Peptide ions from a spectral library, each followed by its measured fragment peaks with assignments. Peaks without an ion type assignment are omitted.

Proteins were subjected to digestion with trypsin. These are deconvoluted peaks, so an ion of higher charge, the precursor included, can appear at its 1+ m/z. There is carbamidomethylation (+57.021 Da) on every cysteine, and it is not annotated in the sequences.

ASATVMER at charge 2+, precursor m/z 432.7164
BEGIN PEAKS
131.081 : 52 = a2+
159.076 : 47 = b2+
175.119 : 78 = y1+
212.103 : 29 = b3-H2O+
435.201 : 73 = y3+
534.270 : 81 = y4+
635.318 : 100 = y5+
706.357 : 94 = y6+
793.389 : 27 = y7+
END PEAKS
Assignment confidence: 0.99